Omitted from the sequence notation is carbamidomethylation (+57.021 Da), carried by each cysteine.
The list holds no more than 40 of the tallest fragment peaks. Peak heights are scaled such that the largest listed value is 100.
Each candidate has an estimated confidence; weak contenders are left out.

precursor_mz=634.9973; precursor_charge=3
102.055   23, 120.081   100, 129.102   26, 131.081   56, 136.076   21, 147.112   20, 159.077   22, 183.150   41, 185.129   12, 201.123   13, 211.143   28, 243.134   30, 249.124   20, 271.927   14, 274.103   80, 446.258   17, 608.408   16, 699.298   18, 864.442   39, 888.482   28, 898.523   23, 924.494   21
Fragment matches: 147.112 y1 +K, 446.258 y4 +EGI, 864.442 y8, 159.077 b2 +SA, 274.103 b3 +D, 129.102 y1-H2O, 131.081 a2, 183.150 int. LP-CO, 185.129 int. AL, 211.143 int. LP, 243.134 int. LE, 102.055 imm E, 120.081 imm F
Best hit: SADLPLEEALAAFEEGIK
ID confidence: probable, 90%
Molecular formula: C85H135N19O30
Calculated monoisotopic mass: 1901.9622 Da
Intensity explained: 74%
Bonds covered: 5 of 17
Source protein: Exodeoxyribonuclease 7 small subunit (xseB, A0AA87NT44)
Residues: 20-37
Stretches of unproven order: S1-A2, L4-L10, A11-E14, E15-I17

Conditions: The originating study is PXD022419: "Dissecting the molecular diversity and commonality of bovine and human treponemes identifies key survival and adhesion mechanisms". The sample: material: cell pellet. Protease used: trypsin. The instrument was Q Exactive.